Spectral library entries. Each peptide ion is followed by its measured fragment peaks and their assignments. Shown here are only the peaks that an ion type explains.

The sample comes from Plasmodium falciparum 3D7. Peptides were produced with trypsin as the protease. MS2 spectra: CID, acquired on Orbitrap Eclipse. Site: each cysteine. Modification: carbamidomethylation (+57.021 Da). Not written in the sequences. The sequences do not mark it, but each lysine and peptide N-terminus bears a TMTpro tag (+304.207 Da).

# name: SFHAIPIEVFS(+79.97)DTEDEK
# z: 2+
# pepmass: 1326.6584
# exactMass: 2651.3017
451.321|12[y1] 580.365|15[y2] 676.374|18[b3] 695.390|9[y3] 747.413|39[b4] 842.489|8[b5-H2O] 860.497|85[b5] 925.481|16[y5] 1070.631|11[b7] 1109.535|11[y7-H3PO4]
1199.674|12[b8] 1256.607|8[y8-H3PO4] 1298.738|9[b9] 1355.661|13[y9-H3PO4] 1629.859|12[b12-H3PO4] 1694.843|100[y12-H3PO4] 1792.808|16[y12]
Estimated confidence: 98%

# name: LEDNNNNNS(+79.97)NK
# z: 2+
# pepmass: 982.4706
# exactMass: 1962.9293
418.299|20[b1] 451.320|19[y1] 547.342|24[b2] 565.363|29[y2] 662.369|100[b3] 748.428|18[y4-H3PO4] 776.412|14[b4] 862.470|11[y5-H3PO4] 890.455|16[b5] 960.451|5[y5]
1004.498|15[b6] 1074.495|6[y6] 1090.556|7[y7-H3PO4] 1118.541|22[b7] 1204.600|45[y8-H3PO4] 1215.561|9[b8-NH3] 1232.584|28[b8] 1285.558|15[y8-NH3] 1301.606|34[b9-H3PO4] 1302.587|41[y8]
1319.627|15[y9-H3PO4] 1415.648|19[b10-H3PO4] 1417.610|10[y9] 1448.669|14[y10-H3PO4]
Estimated confidence: 99%

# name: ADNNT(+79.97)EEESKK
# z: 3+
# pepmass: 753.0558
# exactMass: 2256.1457
376.252|14[b1] 451.321|50[y1] 485.831|49[y3^2+] 491.279|88[b2] 550.353|45[y4^2+] 605.323|13[b3] 605.868|13[y5-H2O^2+] 614.874|47[y5^2+] 670.390|26[y6-H2O^2+] 679.395|100[y6^2+]
802.402|74[b5-H3PO4] 834.957|66[y9-H3PO4^2+] 854.936|25[b10-H3PO4^2+] 875.434|17[y9-NH3^2+] 883.946|57[y9^2+] 892.471|12[y10-H3PO4^2+] 894.923|21[b10-H2O^2+] 931.445|24[b6-H3PO4] 970.654|11[y3] 1060.487|14[b7-H3PO4]
1158.463|12[b7] 1189.529|12[b8-H3PO4] 1287.507|14[b8]
Estimated confidence: 99%

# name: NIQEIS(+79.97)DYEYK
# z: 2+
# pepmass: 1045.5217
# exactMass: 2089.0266
419.259|24[b1] 451.321|32[y1] 504.348|9[a2] 532.343|25[b2] 614.385|39[y2] 660.402|31[b3] 743.428|15[y3] 789.444|52[b4] 888.485|6[y4-H2O] 902.528|44[b5]
906.491|100[y4] 971.550|24[b6-H3PO4] 1021.515|38[y5] 1086.577|76[b7-H3PO4] 1090.539|34[y6-H3PO4] 1184.554|21[b7] 1188.516|18[y6] 1203.623|45[y7-H3PO4] 1249.639|11[b8-H3PO4] 1301.594|6[y7]
1332.665|21[y8-H3PO4] 1378.682|31[b9-H3PO4] 1412.631|6[y8-H2O] 1460.723|16[y9-H3PO4] 1476.657|11[b9] 1541.734|27[b10-H3PO4] 1573.805|17[y10-H3PO4] 1639.721|10[b10] 1671.794|5[y10]
Estimated confidence: 99%

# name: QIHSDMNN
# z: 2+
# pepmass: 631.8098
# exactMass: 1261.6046
247.104|2[y2] 378.144|2[y3] 385.728|3[b4^2+] 433.274|4[b1] 434.236|1[b5-H2O^2+] 443.242|21[b5^2+] 448.149|1[internal SDMN] 476.144|1[y4-NH3] 499.757|2[b6-H2O^2+] 508.763|14[b6^2+]
546.358|10[b2] 556.778|2[b7-H2O^2+] 562.191|2[y5-H2O] 563.178|5[y5-NH3] 565.784|51[b7^2+] 622.806|16[parent-H2O^2+] 623.298|100[parent-NH3^2+] 655.419|1[a3] 683.417|16[b3] 700.237|2[y6-NH3]
717.263|5[y6] 770.450|5[b4] 830.348|2[y7] 885.477|6[b5] 1016.516|4[b6]
Estimated confidence: 99%

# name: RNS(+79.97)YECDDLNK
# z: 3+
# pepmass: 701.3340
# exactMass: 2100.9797
322.694|24[b3-H3PO4^2+] 404.226|34[b4-H3PO4^2+] 451.321|69[y1] 468.747|28[b5-H3PO4^2+] 517.736|38[b5^2+] 548.763|9[b6-H3PO4^2+] 565.364|85[y2] 597.753|17[b6^2+] 606.276|73[b7-H3PO4^2+] 644.381|15[b3-H3PO4]
646.263|9[b7-H2O^2+] 655.267|82[b7^2+] 678.448|100[y3] 712.778|40[b8^2+] 720.332|23[b9-H3PO4^2+] 769.320|44[b9^2+] 777.355|20[b10-H3PO4^2+] 793.475|75[y4] 826.346|28[b10^2+] 908.502|20[y5]
1068.534|30[y6] 1197.575|16[y7] 1360.636|10[y8]
Estimated confidence: 99%